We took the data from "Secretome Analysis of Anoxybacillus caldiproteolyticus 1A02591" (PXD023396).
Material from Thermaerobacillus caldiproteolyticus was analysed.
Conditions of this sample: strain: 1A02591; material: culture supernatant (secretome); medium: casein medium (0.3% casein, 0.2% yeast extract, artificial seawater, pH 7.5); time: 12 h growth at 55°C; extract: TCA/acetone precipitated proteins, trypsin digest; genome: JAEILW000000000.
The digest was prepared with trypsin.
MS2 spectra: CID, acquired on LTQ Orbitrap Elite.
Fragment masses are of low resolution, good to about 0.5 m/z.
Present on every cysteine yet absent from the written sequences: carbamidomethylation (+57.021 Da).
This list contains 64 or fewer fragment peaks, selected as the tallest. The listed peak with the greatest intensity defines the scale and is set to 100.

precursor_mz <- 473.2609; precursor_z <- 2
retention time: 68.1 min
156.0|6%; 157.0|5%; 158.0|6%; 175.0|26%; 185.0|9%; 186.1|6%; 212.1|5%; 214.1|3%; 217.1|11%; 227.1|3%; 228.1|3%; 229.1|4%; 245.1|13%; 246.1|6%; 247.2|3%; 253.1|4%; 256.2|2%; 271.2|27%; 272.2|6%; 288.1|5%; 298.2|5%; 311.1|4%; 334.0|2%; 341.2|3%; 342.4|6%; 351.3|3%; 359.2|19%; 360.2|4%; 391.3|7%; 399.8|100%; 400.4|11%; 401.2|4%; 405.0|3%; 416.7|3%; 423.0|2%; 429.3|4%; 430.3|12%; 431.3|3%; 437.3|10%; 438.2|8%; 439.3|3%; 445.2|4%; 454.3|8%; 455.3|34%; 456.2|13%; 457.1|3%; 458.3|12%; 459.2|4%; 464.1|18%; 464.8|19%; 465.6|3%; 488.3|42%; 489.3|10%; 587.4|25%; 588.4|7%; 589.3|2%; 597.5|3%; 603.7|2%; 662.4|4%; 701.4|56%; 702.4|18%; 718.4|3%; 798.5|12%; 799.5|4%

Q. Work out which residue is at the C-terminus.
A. That is arginine (R).

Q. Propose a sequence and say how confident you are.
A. FPNVELAR
How sure: almost certain
Other possibilities: none in contention

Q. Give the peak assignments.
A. y7^2 = 399.8, y6 = 701.4, y4 = 488.3, y1 = 175.0, y5 = 587.4, b3 or y3 = 359.2, precursor-18^2 = 464.1, y6 13C = 702.4, b2 = 245.1, b4 = 458.3, y7 = 798.5, a4 = 430.3, a2 = 217.1, y4 13C = 489.3, y5 13C = 588.4, y7 13C = 799.5, b4 13C = 459.2, b2-18 = 227.1

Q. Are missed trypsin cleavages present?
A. There are none.

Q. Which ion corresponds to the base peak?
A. The annotation at m/z 399.8 is y7^2, which stands for the last 7 residues (PNVELAR), charge 2+.